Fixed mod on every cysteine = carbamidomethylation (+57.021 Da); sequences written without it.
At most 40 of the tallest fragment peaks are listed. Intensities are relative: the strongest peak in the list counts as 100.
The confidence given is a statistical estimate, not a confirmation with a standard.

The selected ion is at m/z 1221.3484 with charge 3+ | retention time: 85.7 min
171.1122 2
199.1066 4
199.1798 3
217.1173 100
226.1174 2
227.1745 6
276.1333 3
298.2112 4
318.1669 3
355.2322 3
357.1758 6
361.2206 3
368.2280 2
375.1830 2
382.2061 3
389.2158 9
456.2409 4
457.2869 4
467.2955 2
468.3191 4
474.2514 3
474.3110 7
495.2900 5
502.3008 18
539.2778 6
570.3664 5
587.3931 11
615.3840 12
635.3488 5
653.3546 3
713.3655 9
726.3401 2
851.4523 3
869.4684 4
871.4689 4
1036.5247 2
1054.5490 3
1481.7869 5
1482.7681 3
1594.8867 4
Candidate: LLAFGIPLDNVGFKPLETAVIGQTLGQGPAGLVGTPT, probability 90%
PTMs: none | Formula: C169H273N41O49 | Bond coverage: 10 of 36 | From protein: Dynein regulatory complex subunit 4 (GAS8, O95995) | Position in protein: 442-478 | Organism: Homo sapiens | Observed mass: 3661.023 Da | Residues whose order the peaks leave open: F4-G5, P7-L25, G26-Q27, G28-L32, P36-T37
Peak labels: 171.1122 int. GI | 199.1066 y2-H2O | 199.1798 a2 | 217.1173 y2 | 226.1174 int. GPA | 227.1745 b2 | 276.1333 int. AFG | 298.2112 b3 | 318.1669 y3 | 357.1758 y4-H2O | 375.1830 y4 | 389.2158 int. LAFG | 456.2409 y5-H2O | 474.2514 y5 | 495.2900 int. PAGLVG | 502.3008 b5 | 539.2778 int. PLDNV | 587.3931 a6 | 615.3840 b6 | 851.4523 y10-H2O | 869.4684 y10 | 1054.5490 y12 | 1594.8867 b32²⁺

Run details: This one is from Homo sapiens. Experimental condition: material: ejaculated spermatozoa. The experiment used HCD for fragmentation.